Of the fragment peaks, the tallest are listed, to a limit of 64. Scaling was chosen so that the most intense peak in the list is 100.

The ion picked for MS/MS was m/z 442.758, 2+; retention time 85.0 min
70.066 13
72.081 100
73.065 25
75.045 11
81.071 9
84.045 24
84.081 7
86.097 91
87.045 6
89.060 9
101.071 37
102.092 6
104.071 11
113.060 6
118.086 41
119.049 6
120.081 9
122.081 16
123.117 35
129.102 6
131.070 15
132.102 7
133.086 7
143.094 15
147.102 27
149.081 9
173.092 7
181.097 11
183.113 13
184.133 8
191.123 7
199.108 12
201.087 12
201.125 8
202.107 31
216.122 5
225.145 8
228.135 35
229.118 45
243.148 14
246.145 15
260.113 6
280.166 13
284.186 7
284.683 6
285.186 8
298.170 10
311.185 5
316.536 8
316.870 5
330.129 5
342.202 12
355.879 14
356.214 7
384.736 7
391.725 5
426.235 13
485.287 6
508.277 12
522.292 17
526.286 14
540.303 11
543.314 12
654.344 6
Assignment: LDIPTVQV (confident)
Mods: none | Formula: C40H69N9O13 | Calculated monoisotopic mass: 883.5015 Da | Share of listed intensity explained: 49% | Backbone bonds with an ion: 5 of 7 | Measured neutral mass: 883.501 Da | Stretches of unproven order: L1-D2, P4-T5
Explained peaks:
70.066	P immonium
72.081	V immonium
84.045	Q-NH3 immonium
86.097	L/I immonium
101.071	Q immonium
118.086	y(1)
201.125	a(2)
228.135	y(2)-H2O
229.118	b(2)
246.145	y(2)
342.202	b(3)
426.235	internal-PTVQ
522.292	b(5)-H2O
526.286	y(5)-NH3
540.303	b(5)
543.314	y(5)

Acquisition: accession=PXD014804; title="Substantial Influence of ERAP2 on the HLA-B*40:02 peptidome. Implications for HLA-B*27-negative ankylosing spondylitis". The material is from Homo sapiens. Conditions of this sample: strain: HMy2.C1R transfected with HLA-B*40:02; material: B lymphoblastoid cells; extract: HLA class I-bound peptides (W6/32 immunoaffinity, acid elution). Protease treatment was omitted before the peptides were measured. Setup: Q Exactive, HCD.